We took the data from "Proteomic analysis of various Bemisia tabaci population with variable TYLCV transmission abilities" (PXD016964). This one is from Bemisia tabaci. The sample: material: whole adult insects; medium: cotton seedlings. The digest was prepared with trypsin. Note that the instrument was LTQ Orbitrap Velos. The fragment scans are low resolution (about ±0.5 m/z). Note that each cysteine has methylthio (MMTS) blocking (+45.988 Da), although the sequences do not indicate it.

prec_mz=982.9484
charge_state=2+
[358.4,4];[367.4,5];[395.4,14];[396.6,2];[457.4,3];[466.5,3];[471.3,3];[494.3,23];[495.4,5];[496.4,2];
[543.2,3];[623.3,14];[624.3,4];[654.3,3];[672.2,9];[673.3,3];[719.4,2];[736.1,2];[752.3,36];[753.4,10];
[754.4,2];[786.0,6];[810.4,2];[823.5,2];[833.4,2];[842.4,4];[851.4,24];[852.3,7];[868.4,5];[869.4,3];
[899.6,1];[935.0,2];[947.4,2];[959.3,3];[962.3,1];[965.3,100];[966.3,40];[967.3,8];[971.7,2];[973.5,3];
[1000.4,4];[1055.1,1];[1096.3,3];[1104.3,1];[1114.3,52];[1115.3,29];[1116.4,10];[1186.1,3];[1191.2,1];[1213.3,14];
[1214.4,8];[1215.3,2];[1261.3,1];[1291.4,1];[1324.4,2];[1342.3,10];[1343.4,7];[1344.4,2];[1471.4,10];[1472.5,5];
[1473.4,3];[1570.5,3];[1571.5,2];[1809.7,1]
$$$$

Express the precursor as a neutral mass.
The expression (m/z − 1.00728) × 2 evaluates to 1963.882 Da.

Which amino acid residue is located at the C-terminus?
H = histidine.

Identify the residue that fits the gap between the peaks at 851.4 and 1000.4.
A gap of 149.0 fits cysteine (C) with methylthio (MMTS) blocking, residue mass 149.0.

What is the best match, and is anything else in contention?
(pyro)-QAVIVEEVCPPVESYHH
Assignment confidence: almost certain

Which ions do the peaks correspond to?
965.3  y8
1114.3  y9
966.3  y8 M+1
752.3  b7
1115.3  y9 M+1
851.4  b8
494.3  b5
623.3  b6
1213.3  y10
395.4  b4
1342.3  y11
1471.4  y12
753.4  b7 M+1
672.2  y5
1214.4  y10 M+1
852.3  b8 M+1
1343.4  y11 M+1
786.0  y13++
495.4  b5 M+1
868.4  y7
1472.5  y12 M+1
1000.4  b9
624.3  b6 M+1
842.4  y14++
543.2  y4
654.3  y5-H2O
1096.3  y9-H2O
869.4  y7 M+1
1570.5  y13
673.3  y5 M+1
1324.4  y11-H2O
947.4  y8-H2O
1571.5  y13 M+1
833.4  b8-H2O
1809.7  b16

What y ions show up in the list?
y4, y5, y7, y8, y9, y10, y11, y12, y13 and y14.

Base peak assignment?
What appears at m/z 965.3 is y8, namely the last 8 residues (PPVESYHH), charge 1+.

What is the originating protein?
Cuticular protein (BEMITA_LOCUS8141, A0A9P0F2L7), residues 381 to 397.

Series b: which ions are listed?
b4, b5, b6, b7, b8, b9 and b16.